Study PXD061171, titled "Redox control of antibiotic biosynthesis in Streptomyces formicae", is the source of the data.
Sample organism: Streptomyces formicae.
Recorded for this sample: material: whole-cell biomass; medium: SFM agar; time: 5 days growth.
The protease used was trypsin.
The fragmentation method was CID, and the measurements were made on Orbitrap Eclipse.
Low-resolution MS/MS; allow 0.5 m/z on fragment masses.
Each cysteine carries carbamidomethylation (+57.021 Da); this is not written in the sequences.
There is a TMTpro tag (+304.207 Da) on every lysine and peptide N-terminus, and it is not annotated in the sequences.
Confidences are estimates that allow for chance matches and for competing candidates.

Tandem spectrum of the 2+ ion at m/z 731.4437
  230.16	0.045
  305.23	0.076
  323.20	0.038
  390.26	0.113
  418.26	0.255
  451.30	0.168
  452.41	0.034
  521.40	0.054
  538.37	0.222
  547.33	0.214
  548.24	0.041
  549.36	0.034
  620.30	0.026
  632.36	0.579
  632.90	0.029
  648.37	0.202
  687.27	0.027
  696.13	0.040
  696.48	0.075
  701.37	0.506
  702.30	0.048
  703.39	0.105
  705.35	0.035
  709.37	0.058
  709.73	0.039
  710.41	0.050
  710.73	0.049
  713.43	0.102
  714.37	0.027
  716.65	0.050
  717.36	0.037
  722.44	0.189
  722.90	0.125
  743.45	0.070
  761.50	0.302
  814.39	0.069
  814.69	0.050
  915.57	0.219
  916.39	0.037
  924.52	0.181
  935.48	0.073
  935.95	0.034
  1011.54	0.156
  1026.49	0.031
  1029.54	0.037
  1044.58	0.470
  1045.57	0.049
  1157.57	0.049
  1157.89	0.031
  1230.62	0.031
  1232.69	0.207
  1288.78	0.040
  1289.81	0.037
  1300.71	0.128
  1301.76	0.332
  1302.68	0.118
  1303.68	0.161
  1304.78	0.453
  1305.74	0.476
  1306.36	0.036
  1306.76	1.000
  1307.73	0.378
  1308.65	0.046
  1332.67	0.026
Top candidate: IETIYSK (99%)
Chemical formula: C55[13C]14H114N10[15N]4O19
Monoisotopic mass: 1460.8736 Da
Precursor mass error: -0.5 ppm
Intensity explained: 41%
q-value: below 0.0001
Interpreted peaks: 451.30 [y(1)+]; 538.37 [y(2)+]; 701.37 [y(3)+]; 814.39 [y(4)+]; 915.57 [y(5)+]; 1044.58 [y(6)+]; 418.26 [b(1)+]; 547.33 [b(2)+]; 648.37 [b(3)+]; 761.50 [b(4)+]; 924.52 [b(5)+]; 1011.54 [b(6)+]; 521.40 [y(2)-NH3+]; 1026.49 [y(6)-H2O+]; 743.45 [b(4)-H2O+]; 390.26 [a(1)+]; 620.30 [a(3)+]; 722.44 [p-H2O++]; 452.41 [y(1)+ 13C]; 548.24 [b(2)+ 13C]; 702.30 [y(3)+ 13C]; 916.39 [y(5)+ 13C]; 1045.57 [y(6)+ 13C]